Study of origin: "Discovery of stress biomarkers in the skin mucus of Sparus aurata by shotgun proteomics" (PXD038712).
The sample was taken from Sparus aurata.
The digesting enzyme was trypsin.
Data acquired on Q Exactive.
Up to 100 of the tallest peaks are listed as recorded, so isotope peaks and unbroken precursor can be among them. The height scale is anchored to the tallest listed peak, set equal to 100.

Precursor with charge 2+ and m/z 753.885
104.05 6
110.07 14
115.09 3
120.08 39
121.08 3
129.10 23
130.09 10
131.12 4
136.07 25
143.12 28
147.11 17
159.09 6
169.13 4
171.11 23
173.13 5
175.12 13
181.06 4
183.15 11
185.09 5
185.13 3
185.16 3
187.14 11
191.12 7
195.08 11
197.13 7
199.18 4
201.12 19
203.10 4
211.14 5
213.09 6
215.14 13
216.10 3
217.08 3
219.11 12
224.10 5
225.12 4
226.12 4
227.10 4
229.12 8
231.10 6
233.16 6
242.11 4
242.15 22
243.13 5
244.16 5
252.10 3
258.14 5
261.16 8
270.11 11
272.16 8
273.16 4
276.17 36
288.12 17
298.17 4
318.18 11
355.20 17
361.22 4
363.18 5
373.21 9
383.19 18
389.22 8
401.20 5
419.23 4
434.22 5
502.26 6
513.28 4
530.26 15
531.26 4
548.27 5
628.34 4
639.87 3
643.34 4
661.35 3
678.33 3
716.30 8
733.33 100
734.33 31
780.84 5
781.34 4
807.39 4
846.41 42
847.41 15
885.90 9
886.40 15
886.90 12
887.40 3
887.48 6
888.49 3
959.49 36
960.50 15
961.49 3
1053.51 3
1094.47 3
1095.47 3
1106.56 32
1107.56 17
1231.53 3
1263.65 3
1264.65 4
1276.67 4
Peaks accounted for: 175.12: y1 | 276.17: y2 | 733.33: y6 | 846.41: y7 | 959.49: y8 | 1106.56: y9 | 1276.67: y11 | 231.10: b2 | 288.12: b3 | 401.20: b4 | 548.27: b5 | 661.35: b6 | 716.30: y6-NH3 | 213.09: b2-H2O | 270.11: b3-H2O | 383.19: b4-H2O | 530.26: b5-H2O | 643.34: b6-H2O | 203.10: a2 | 373.21: a4 | 143.12: int. GL-CO | 171.11: int. GL | 183.15: int. LP-CO | 211.14: int. LP | 217.08: int. DT | 233.16: int. LF-CO | 261.16: int. LF | 272.16: int. TGL | 318.18: int. GLF | 419.23: int. TGLF | 104.05: imm(M) | 120.08: imm(F) | 121.08: imm(F) iso1 | 734.33: y6 iso1 | 847.41: y7 iso1 | 960.50: y8 iso1 | 961.49: y8 iso2 | 1107.56: y9 iso1
Peptide: ETGLFLLPMNDTR
Assignment confidence: almost certain, 99%
Other contenders: none found
Mods: none
Molecular formula: C66H107N17O21S
Theoretical neutral mass: 1505.7548 Da
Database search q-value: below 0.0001
Protein match: Epiplakin 1 (EPPK1, A0A671YTV5)
Location: 758-770
Measured neutral mass: 1505.755 Da
Order not fixed by the main ion series: E1-T2, P8-D11